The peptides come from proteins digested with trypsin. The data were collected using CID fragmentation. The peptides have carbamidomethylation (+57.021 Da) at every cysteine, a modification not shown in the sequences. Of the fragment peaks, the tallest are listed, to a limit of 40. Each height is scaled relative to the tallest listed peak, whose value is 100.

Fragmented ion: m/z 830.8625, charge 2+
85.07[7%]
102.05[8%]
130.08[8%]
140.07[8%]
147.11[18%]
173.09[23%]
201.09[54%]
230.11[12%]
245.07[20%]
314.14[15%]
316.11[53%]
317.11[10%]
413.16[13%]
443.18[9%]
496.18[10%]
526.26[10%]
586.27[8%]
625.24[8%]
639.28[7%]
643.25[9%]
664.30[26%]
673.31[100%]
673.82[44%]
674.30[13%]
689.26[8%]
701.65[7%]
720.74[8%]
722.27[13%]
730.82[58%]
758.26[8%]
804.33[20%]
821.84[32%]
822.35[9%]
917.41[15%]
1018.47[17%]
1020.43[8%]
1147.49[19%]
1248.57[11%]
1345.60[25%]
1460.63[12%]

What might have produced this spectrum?
AEDPTETLDYSYEK
Confidence in the match: 0.99

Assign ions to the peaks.
147.11 is y1, 526.26 is y4, 804.33 is y6, 917.41 is y7, 1018.47 is y8, 1147.49 is y9, 1248.57 is y10, 1345.60 is y11, 673.31 is y11++, 1460.63 is y12, 730.82 is y12++, 201.09 is b2, 316.11 is b3, 413.16 is b4, 643.25 is b6, 664.30 is y11-H2O++, 625.24 is b6-H2O, 173.09 is a2, 822.35 is prec-NH3++, 443.18 is int EDPT

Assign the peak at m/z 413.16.
The annotation at m/z 413.16 is b4, which stands for the first 4 residues (AEDP), charge 1+.

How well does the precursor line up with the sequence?
Calc. m/z 830.8649, error -2.8 ppm.

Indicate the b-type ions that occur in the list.
b2, b3, b4 and b6.